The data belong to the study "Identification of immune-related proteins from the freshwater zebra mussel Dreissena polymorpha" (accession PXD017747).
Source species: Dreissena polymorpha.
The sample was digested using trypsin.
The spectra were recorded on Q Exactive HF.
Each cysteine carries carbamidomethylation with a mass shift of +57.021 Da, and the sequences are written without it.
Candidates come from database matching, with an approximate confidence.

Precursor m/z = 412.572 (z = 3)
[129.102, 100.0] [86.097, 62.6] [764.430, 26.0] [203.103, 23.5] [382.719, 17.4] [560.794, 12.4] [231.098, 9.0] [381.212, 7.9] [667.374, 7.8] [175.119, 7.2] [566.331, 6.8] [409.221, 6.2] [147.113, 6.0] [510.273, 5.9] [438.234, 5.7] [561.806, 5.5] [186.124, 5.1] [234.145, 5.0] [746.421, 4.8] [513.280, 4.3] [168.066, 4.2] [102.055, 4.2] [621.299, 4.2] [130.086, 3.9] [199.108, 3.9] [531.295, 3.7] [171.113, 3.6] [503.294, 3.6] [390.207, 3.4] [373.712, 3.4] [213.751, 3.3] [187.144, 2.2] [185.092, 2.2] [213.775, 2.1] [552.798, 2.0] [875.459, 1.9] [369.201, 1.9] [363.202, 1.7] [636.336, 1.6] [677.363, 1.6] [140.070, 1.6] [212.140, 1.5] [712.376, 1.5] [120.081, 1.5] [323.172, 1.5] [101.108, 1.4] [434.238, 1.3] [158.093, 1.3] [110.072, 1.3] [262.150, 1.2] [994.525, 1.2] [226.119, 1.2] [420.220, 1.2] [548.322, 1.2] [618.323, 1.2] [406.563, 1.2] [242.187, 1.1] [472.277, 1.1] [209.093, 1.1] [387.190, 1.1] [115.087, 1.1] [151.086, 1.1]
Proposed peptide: IKTEPTGKFSK
Reliability: 99%
Modifications: none; Molecular formula: C56H94N14O17; Calculated monoisotopic mass: 1234.6921 Da; Share of listed intensity explained: 80%; Bonds covered: 8 of 10; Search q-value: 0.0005; Source protein: Uncharacterized protein (DPMN_121836, A0A9D4GNJ1); Observed mass: 1234.694 Da; Order taken from the database: T3-E4, G7-K8
Peaks accounted for:
[129.102, 100.0](y1-H2O) [86.097, 62.6](imm(L/I)) [764.430, 26.0](y7) [203.103, 23.5](internal TE-CO) [382.719, 17.4](y7++) [560.794, 12.4](none) [231.098, 9.0](internal TE) [381.212, 7.9](y3) [667.374, 7.8](y6) [175.119, 7.2](none) [566.331, 6.8](y5) [409.221, 6.2](none) [147.113, 6.0](y1) [510.273, 5.9](none) [438.234, 5.7](y8-H2O++) [561.806, 5.5](y10++) [186.124, 5.1](internal GK) [234.145, 5.0](y2) [746.421, 4.8](y7-H2O) [513.280, 4.3](none) [168.066, 4.2](none) [102.055, 4.2](imm(E)) [621.299, 4.2](none) [130.086, 3.9](y1-NH3) [199.108, 3.9](internal PT) [531.295, 3.7](internal PTGKF) [171.113, 3.6](internal PT-CO) [503.294, 3.6](none) [390.207, 3.4](none) [373.712, 3.4](y7-H2O++) [213.751, 3.3](none) [187.144, 2.2](none) [185.092, 2.2](none) [213.775, 2.1](none) [552.798, 2.0](y10-H2O++) [875.459, 1.9](y8-H2O) [369.201, 1.9](none) [363.202, 1.7](y3-H2O) [636.336, 1.6](none) [677.363, 1.6](none) [140.070, 1.6](none) [212.140, 1.5](none) [712.376, 1.5](none) [120.081, 1.5](imm(F)) [323.172, 1.5](none) [101.108, 1.4](imm(K)) [434.238, 1.3](internal TGKF) [158.093, 1.3](none) [110.072, 1.3](none) [262.150, 1.2](none) [994.525, 1.2](y9) [226.119, 1.2](none) [420.220, 1.2](none) [548.322, 1.2](y5-H2O) [618.323, 1.2](internal PTGKFS) [406.563, 1.2](p-H2O+++) [242.187, 1.1](b2) [472.277, 1.1](b4) [209.093, 1.1](none) [387.190, 1.1](none) [115.087, 1.1](none) [151.086, 1.1](none)